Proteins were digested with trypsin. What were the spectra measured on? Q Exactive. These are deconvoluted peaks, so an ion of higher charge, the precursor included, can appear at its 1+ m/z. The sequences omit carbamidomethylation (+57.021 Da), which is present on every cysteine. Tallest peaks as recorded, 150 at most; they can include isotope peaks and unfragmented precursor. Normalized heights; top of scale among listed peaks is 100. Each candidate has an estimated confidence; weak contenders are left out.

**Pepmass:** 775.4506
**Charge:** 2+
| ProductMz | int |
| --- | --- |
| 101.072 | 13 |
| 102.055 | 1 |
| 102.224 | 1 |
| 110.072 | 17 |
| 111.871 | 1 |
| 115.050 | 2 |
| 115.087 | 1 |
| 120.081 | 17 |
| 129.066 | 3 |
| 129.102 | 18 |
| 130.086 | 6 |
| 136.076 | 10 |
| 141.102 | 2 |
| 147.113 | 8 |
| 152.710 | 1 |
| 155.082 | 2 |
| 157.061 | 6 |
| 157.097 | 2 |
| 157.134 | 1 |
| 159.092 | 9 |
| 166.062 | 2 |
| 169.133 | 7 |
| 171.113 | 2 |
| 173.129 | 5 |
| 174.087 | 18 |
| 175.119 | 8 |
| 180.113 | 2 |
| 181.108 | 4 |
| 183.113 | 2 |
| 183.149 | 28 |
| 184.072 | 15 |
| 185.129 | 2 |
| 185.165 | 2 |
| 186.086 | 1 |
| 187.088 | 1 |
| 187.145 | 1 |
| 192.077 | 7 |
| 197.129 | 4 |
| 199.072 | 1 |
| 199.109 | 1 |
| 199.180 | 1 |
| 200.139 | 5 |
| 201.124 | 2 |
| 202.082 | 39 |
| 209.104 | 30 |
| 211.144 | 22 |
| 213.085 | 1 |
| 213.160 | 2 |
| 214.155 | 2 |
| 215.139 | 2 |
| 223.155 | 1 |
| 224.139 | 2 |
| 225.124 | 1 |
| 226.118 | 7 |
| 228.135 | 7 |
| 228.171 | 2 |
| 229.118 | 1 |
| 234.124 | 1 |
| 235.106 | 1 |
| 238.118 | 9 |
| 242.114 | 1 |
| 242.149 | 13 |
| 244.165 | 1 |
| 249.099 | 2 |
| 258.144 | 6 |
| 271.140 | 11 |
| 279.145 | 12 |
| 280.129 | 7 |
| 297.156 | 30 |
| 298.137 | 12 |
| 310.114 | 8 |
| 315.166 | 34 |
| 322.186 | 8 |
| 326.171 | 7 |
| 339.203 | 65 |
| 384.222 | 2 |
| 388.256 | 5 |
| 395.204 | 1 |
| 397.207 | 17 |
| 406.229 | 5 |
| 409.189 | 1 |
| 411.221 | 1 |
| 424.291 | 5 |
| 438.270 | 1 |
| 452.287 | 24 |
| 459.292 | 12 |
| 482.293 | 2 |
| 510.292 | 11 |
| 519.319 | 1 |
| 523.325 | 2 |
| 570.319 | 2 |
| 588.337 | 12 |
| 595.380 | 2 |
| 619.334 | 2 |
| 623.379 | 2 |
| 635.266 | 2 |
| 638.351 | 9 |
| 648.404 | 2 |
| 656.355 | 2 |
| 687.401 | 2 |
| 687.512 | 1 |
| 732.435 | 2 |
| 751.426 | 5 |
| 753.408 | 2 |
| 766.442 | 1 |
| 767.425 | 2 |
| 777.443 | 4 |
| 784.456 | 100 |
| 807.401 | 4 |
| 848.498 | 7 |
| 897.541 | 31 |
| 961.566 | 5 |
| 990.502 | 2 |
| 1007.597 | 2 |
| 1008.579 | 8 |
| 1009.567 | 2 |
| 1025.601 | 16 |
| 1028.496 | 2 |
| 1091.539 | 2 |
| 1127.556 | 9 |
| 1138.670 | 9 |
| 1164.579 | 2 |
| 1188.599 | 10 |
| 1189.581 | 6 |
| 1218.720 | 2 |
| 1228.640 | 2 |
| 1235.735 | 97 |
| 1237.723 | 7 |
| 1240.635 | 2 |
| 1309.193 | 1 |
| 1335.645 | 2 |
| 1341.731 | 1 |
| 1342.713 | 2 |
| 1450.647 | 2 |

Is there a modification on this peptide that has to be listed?
No modifications to list.

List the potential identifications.
NSIPLQLPVEALQK (prob. 0.99)

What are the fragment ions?
y1 (147.113) | y3 (388.256) | y4 (459.292) | y5 (588.337) | y6 (687.401) | y7 (784.456) | y8 (897.541) | y9 (1025.601) | y11 (1235.735) | b2 (202.082) | b3 (315.166) | b7 (766.442) | y1-H2O (129.102) | y1-NH3 (130.086) | y2-NH3 (258.144) | y5-H2O (570.319) | y7-NH3 (767.425) | y7-NH3^2+ (384.222) | y9-H2O (1007.597) | y9-NH3 (1008.579) | y11-NH3 (1218.720) | b2-H2O (184.072) | b3-H2O (297.156) | b3-NH3 (298.137) | a2 (174.087) | int(AL-CO) (157.134) | int(PV-CO) (169.133) | int(SI-CO) (173.129) | int(SI-H2O) (183.113) | int(IP-CO) (183.149) | int(AL) (185.129) | int(PV) (197.129) | int(SI) (201.124) | int(IP) (211.144) | int(LQ-CO) (214.155) | int(VE) (229.118) | int(LQ) (242.149) | int(PVE) (326.171) | int(PLQ) (339.203) | int(PVEA) (397.207) | int(QLPV) (438.270) | int(IPLQ) (452.287) | int(PVEAL) (510.292) | int(PVEALQ) (638.351) | int(PLQLPV) (648.404) | imm Q (101.072) | imm E (102.055)

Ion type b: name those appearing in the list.
b2, b3 and b7.

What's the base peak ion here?
At m/z 784.456 the ion is y7, which denotes the last 7 residues (PVEALQK), charge 1+.